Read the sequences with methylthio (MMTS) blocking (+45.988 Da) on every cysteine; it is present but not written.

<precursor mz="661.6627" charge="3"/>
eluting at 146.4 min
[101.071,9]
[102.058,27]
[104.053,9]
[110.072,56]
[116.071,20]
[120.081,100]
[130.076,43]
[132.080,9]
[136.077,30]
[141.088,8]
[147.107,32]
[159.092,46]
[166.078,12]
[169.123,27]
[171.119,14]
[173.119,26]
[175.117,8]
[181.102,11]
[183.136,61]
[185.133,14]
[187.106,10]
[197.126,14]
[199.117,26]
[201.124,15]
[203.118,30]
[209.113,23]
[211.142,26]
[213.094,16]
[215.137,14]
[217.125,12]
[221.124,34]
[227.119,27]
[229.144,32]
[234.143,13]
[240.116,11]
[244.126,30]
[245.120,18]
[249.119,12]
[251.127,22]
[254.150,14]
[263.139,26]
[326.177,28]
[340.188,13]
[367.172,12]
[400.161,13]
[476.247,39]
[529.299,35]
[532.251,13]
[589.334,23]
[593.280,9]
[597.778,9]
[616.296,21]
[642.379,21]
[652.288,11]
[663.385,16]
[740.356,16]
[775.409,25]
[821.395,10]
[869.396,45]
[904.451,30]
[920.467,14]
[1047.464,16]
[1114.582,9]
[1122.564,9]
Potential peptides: {"AHPTWFEPIEWLGNASK": "very high"}
Modified residues: none
Chemical formula: C94H131N23O25
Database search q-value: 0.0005
Measured neutral mass: 1981.966 Da
Stretches of unproven order: A1-W5, P8-I9, G13-A15, S16-K17
Matched peaks: y2 = 234.143, y5 = 476.247, y6 = 589.334, y7 = 775.409, y8 = 904.451, y10 = 1114.582, b5 = 593.280, b6 = 740.356, b7 = 869.396, int. EPI = 340.188, immonium H = 110.072, immonium F = 120.081, immonium W = 159.092

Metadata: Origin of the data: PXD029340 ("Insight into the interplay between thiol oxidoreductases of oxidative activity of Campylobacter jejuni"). The sample analysed here came from Campylobacter jejuni subsp. jejuni 81116. Sample conditions: strain: 81116; genome: CP000814; material: cells; extract: periplasmic proteins (osmotic shock, TCA precipitation); medium: BHI with 5% fetal bovine serum; time: 16-18 h; setting: microaerobic, 37 °C. Proteolytic enzyme: trypsin. The data come from Q Exactive.